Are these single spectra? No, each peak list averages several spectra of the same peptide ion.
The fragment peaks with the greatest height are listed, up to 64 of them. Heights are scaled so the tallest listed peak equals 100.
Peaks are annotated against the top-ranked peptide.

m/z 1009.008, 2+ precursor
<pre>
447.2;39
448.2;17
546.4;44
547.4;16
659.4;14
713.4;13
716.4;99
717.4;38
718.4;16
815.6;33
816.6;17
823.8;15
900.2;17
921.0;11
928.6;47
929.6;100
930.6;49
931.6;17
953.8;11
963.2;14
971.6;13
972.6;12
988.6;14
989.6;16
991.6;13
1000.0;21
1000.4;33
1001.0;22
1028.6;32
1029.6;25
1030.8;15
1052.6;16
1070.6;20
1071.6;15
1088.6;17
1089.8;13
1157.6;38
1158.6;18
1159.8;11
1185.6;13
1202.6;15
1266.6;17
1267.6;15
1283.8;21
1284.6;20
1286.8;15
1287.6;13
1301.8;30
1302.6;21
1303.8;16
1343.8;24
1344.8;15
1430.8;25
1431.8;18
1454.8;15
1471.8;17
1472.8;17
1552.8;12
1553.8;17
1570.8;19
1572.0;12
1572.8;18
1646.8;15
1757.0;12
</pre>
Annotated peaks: 447.2 = y5+ | 546.4 = y6+ +V | 659.4 = y7+ +I | 716.4 = y8+ +G | 815.6 = y9+ +V | 929.6 = y10+ +N | 1028.6 = y11+ +V | 1157.6 = y12+ +E | 1286.8 = y13+ +E | 1343.8 = y14+ +G | 1430.8 = y15+ +S | 1646.8 = y17+ +SE | 989.6 = b10+ | 1088.6 = b11+ +V | 1202.6 = b12+ +N | 1301.8 = b13+ +V | 1471.8 = b15+ +GI | 1570.8 = b16+ +V | 1757.0 = b18+ +GE | 713.4 = b8-H2O+ | 971.6 = b10-H2O+ | 1070.6 = b11-H2O+ | 1185.6 = b12-NH3+ | 1283.8 = b13-H2O+ | 1454.8 = b15-NH3+ | 1552.8 = b16-H2O+ | 1553.8 = b16-NH3+ | 1000.4 = precursor-H2O++ | 547.4 = y6+ isotope | 717.4 = y8+ isotope | 816.6 = y9+ isotope | 930.6 = y10+ isotope | 1029.6 = y11+ isotope | 1071.6 = b11-H2O+ isotope | 1158.6 = y12+ isotope | 1344.8 = y14+ isotope | 1431.8 = y15+ isotope | 1472.8 = b15+ isotope | 1572.0 = b16+ isotope
Possible peptides:
1) SLGLSESGEEVNVGIVGEGGK: high, 99%
Molecular formula: C84H141N23O34
Bonds covered: 13 of 20
Order not shown by the fragments: S1-L4, S5-E6, G17-E18, G19-K21

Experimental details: Sample origin: Danio rerio. Peptides were fragmented with CID. Low-resolution MS/MS; allow 0.5 m/z on fragment masses.